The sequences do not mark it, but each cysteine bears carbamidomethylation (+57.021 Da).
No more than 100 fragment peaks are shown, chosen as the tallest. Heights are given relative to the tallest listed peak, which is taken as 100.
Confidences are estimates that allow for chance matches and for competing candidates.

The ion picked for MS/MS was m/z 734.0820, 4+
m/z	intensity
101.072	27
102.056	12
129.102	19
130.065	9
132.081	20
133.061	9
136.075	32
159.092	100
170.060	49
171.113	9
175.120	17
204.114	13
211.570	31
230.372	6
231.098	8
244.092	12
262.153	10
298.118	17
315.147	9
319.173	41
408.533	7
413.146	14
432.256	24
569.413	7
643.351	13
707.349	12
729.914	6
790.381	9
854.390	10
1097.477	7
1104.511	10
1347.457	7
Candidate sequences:
  WQDQSGQDKYSTEIVADQM(ox)QM(ox)LGSR - 0.90
PTMs: oxidation on M19 and oxidation on M21
Theoretical neutral mass: 2932.2967 Da
Explained intensity: 66%
Bonds covered: 8 of 24
Order not shown by the fragments: W1-Q2, D3-A16, D17-Q18, Q20-M21
Peak assignments: 175.120 is y1 +R; 262.153 is y2 +S; 319.173 is y3 +G; 432.256 is y4 +L; 707.349 is y6 +QM(ox); 854.390 is y7 +M(ox); 1097.477 is y9 +DQ; 315.147 is b2 +WQ; 643.351 is y6-CH4SO; 1104.511 is y10-CH4SO; 298.118 is b2-NH3; 413.146 is b3-NH3; 171.113 is internal-VA; 231.098 is internal-TE; 244.092 is internal-QD; 101.072 is immonium Q; 102.056 is immonium E; 136.075 is immonium Y; 159.092 is immonium W

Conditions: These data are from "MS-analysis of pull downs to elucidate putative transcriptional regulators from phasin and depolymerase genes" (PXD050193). Taxonomy: Cupriavidus necator H16. Sample details: strain: Re2058/pCB113 (derived from H16); material: promoter pull-down eluate from crude protein extract; medium: mineral salts medium with canola oil and urea; treatment: promoter DNA pull-down. Proteins were proteolysed with trypsin. The spectra were recorded on Q Exactive HF. Where isotope peaks gave a fragment's charge, it was converted to its singly charged m/z.